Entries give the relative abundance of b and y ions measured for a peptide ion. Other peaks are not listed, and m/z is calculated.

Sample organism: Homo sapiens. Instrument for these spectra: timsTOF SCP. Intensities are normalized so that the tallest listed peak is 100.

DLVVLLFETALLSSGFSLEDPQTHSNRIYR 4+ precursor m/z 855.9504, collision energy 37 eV
1047.504 36.7 = y18(2+)
1003.988 50.0 = y17(2+)
960.472 60.7 = y16(2+)
858.427 54.4 = y14(2+)
814.911 67.1 = y13(2+)
653.423 27.2 = b6
636.334 58.8 = y10(2+)
473.254 90.5 = y7(2+)
427.255 79.1 = b4
328.187 100.0 = b3
229.118 57.6 = b2

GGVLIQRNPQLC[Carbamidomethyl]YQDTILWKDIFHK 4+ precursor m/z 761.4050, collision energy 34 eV
1543.827 1.9 = y12
1499.779 1.9 = b13
1415.768 2.6 = y11
1380.221 4.8 = b23(2+)
1336.715 4.3 = b12
1300.741 2.4 = y10
1238.134 1.9 = y19(2+)
1199.693 4.2 = y9
1176.685 3.6 = b11
1160.083 7.9 = y18(2+)
1103.062 8.9 = y17(2+)
1086.609 18.0 = y8
1063.601 7.0 = b10
1054.535 9.0 = y16(2+)
1035.544 11.3 = b18(2+)
990.506 61.0 = y15(2+)
979.002 3.8 = b17(2+)
973.525 25.8 = y7
935.542 2.5 = b9
933.964 100.0 = y14(2+)
922.460 5.7 = b16(2+)
871.936 5.6 = b15(2+)
853.949 45.2 = y13(2+)
838.489 71.4 = b8
814.422 4.4 = b14(2+)
787.446 18.1 = y6
772.417 26.7 = y12(2+)
750.393 6.8 = b13(2+)
724.446 14.3 = b7
708.388 20.0 = y11(2+)
668.861 17.1 = b12(2+)
659.351 20.8 = y5
650.874 22.3 = y10(2+)
600.350 12.2 = y9(2+)
588.846 15.4 = b11(2+)
568.345 11.2 = b6
544.324 23.5 = y4
543.808 7.5 = y8(2+)
532.304 34.3 = b10(2+)
487.266 17.0 = y7(2+)
468.275 25.0 = b9(2+)
440.287 47.5 = b5
431.240 10.8 = y3
419.748 31.2 = b8(2+)
394.227 4.8 = y6(2+)
362.727 7.5 = b7(2+)
327.203 91.7 = b4
284.172 23.5 = y2
272.666 3.9 = y4(2+)
216.124 3.0 = y3(2+)
214.119 35.2 = b3

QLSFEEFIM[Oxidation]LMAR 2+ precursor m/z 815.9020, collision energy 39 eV
1302.622 87.3 = y10
1155.554 98.0 = y9
1026.511 69.6 = y8
897.469 100.0 = y7
750.400 35.3 = y6
637.316 52.0 = y5
490.281 80.4 = y4
246.156 54.9 = y2

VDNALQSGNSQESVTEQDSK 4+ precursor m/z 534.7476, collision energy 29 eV
1150.522 11.0 = y10
1022.464 29.4 = y9
893.421 61.0 = y8
806.389 37.5 = y7
748.329 83.1 = y14(2+)
707.321 100.0 = y6
641.325 17.7 = b6
619.281 41.2 = y11(2+)
606.273 59.6 = y5
513.267 8.8 = b5
477.230 40.4 = y4
400.183 71.3 = b4
349.172 41.2 = y3
329.146 45.6 = b3

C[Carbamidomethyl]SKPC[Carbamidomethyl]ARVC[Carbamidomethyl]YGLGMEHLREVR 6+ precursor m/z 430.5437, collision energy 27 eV
860.387 38.1 = b7
672.415 38.1 = y5
648.846 43.7 = y11(2+)
563.793 100.0 = y9(2+)
535.282 50.3 = y8(2+)
480.231 39.8 = b8(2+)
469.762 98.3 = y7(2+)
405.241 51.4 = y6(2+)
403.230 17.1 = y3
336.711 40.3 = y5(2+)
274.187 33.2 = y2
248.070 45.3 = b2

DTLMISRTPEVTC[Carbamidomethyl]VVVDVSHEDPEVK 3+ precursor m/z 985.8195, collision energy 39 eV
1253.601 27.5 = y11
1242.591 62.6 = b22(2+)
940.437 57.1 = y8
726.372 100.0 = y13(2+)
472.277 91.2 = y4
246.181 72.5 = y2

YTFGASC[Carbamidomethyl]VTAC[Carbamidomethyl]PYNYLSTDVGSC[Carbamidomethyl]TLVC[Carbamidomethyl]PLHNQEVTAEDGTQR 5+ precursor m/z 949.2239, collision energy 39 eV
1478.608 12.3 = b13
1236.566 48.2 = y22(2+)
1218.492 45.6 = b11
1164.539 37.7 = y20(2+)
1058.461 100.0 = b10
1034.000 41.2 = y18(2+)
987.424 42.1 = b9
977.458 73.7 = y17(2+)
976.469 25.4 = y9
927.924 50.0 = y16(2+)
886.376 32.4 = b8
877.401 57.0 = y8
847.908 53.5 = y15(2+)
776.353 57.9 = y7
705.316 65.8 = y6
627.277 10.5 = b6
540.245 50.9 = b5
461.247 68.4 = y4
439.204 51.8 = y8(2+)
265.118 83.3 = b2

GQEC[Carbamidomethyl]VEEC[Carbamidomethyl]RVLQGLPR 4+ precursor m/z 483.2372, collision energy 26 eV
728.390 29.9 = y12(2+)
683.420 32.9 = y6
678.856 60.5 = y11(2+)
614.335 62.3 = y10(2+)
570.336 47.9 = y5
549.814 47.9 = y9(2+)
469.798 48.5 = y8(2+)
442.277 94.6 = y4
315.130 100.0 = b3

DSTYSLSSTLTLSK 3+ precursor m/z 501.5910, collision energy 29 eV
1036.589 25.3 = y10
949.556 51.1 = y9
836.472 41.1 = y8
754.325 13.2 = b7
749.440 100.0 = y7
667.293 24.7 = b6
662.408 20.5 = y6
561.361 58.4 = y5
554.209 90.5 = b5
467.177 47.9 = b4
448.277 59.5 = y4
347.229 31.1 = y3
304.114 52.6 = b3
234.145 28.4 = y2